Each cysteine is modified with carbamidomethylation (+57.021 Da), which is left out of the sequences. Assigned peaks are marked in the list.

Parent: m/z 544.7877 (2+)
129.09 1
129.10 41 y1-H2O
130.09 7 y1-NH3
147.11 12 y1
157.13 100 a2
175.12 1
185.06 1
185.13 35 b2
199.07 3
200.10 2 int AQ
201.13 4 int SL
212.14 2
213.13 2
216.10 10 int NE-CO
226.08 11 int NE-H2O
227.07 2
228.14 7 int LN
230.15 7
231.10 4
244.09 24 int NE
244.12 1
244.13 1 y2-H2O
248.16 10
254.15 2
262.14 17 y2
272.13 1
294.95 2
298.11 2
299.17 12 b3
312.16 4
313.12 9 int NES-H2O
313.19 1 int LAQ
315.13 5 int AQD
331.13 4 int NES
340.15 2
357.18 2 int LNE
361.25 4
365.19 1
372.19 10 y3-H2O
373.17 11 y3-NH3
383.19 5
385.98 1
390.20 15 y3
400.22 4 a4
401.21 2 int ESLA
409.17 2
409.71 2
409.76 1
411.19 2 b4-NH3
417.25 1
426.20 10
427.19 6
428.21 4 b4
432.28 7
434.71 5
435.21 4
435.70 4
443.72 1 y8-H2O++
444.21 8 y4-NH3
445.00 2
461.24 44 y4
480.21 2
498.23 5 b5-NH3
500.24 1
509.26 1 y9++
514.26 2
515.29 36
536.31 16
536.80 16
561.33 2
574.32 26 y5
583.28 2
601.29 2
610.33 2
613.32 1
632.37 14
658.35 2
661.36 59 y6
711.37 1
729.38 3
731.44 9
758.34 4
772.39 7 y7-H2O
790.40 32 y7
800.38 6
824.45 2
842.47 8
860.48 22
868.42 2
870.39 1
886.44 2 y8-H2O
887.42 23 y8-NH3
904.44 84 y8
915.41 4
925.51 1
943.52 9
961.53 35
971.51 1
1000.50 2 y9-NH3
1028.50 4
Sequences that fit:
- ALNESLAQDK (99%)
Modifications: none | Formula: C45H77N13O18 | Precursor mass error: +9.1 ppm | Explained intensity: 68% | Bonds covered: 9 of 9 | Precursor neutral mass: 1087.561 Da | Order not shown by the fragments: none
Another precursor seems to contribute: KTEVAEALTK (2+), giving b2 230.15, y2 248.16, y3 361.25, y4 432.28, y5 561.33, y6 632.37, b6 658.35, b7 729.38, b8 842.47, y8 860.48, b9 943.52, y9 961.53

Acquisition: Species: Homo sapiens. How were the ions fragmented? By HCD.